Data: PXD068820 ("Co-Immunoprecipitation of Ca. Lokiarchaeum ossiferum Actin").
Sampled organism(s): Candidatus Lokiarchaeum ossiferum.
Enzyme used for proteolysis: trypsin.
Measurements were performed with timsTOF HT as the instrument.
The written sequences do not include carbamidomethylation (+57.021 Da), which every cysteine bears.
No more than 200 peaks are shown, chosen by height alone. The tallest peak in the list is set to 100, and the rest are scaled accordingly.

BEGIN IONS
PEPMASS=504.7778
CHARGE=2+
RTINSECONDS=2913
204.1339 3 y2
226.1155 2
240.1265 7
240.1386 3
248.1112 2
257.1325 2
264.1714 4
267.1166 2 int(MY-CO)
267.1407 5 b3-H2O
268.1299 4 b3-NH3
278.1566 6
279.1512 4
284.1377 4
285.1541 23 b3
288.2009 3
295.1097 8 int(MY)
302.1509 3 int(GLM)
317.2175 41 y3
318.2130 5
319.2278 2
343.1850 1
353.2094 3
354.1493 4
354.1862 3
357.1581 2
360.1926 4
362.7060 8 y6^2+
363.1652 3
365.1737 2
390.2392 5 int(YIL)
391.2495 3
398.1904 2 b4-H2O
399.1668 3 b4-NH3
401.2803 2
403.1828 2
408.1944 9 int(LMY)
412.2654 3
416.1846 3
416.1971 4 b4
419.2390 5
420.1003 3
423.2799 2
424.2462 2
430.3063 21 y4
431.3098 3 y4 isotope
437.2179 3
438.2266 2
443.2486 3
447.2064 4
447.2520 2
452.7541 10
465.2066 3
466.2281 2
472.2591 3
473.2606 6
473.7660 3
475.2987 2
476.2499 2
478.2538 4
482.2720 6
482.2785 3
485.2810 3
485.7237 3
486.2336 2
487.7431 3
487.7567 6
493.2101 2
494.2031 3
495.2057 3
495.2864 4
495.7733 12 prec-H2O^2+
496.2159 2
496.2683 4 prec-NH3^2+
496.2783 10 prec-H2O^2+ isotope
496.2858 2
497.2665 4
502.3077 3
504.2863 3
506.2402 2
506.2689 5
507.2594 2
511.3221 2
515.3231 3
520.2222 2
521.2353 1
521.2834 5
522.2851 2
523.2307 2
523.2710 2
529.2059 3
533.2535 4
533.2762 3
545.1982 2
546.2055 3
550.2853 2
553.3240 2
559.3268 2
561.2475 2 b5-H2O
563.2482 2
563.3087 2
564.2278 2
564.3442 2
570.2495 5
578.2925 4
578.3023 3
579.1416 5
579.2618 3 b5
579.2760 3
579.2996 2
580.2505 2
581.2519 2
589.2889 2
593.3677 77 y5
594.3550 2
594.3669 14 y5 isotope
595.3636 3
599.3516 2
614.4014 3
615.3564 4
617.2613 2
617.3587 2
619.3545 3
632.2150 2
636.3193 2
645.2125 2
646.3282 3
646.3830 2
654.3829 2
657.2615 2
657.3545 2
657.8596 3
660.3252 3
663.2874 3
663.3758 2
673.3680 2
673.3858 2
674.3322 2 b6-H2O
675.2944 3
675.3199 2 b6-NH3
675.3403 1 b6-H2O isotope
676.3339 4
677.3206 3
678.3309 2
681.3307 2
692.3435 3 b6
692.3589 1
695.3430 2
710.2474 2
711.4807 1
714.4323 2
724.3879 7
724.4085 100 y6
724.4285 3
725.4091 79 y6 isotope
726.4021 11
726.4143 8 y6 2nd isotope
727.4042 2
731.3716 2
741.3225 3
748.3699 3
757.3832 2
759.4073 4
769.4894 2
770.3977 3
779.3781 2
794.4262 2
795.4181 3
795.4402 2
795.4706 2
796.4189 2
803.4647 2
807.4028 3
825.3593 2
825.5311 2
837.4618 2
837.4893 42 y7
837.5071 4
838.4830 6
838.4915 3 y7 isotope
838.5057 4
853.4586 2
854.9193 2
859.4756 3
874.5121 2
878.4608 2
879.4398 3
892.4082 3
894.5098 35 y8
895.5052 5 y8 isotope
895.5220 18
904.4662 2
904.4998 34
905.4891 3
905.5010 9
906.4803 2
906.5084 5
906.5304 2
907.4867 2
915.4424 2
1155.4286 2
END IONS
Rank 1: NGLMYILGK (confidence 0.99)
Modified residues: none; Error: -6.3 ppm; Matched intensity: 51%; Backbone bonds with an ion: 7 of 8; Taxon: Candidatus Lokiarchaeum; Order taken from the database: G8-K9